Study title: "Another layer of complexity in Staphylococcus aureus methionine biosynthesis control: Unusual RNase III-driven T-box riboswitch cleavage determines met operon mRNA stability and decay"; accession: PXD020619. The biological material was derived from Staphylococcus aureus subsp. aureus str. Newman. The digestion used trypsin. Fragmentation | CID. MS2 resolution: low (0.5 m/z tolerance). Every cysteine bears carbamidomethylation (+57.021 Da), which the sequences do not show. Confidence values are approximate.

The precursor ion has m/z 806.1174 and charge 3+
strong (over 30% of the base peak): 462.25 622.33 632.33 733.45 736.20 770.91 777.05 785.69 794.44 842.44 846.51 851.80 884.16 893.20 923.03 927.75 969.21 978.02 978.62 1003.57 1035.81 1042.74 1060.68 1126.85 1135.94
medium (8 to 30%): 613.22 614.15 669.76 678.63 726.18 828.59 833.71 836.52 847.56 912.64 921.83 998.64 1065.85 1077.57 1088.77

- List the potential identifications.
  RVSGITDLSINSIDVLTGLDTVK - high

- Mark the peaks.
  462.25 → y(4)
622.33 → b(12)²⁺
632.33 → y(6)
733.45 → y(7)
828.59 → y(8)-H2O
833.71 → b(16)-H2O²⁺
842.44 → b(8) or b(16)²⁺
846.51 → y(8)
847.56 → y(8) M+1
893.20 → b(17)²⁺
921.83 → b(18)²⁺
978.02 → b(19)²⁺
1035.81 → b(20)²⁺
1042.74 → b(10)
1060.68 → y(10)
1077.57 → b(21)-NH3²⁺ or b(21)-H2O²⁺
1135.94 → b(22)²⁺

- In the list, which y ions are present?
  y4, y6, y7, y8 and y10.

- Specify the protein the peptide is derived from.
  Adenylosuccinate synthetase (purA, P65884), residues 319 to 341.

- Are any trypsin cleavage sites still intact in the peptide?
  1, C-terminal to R1.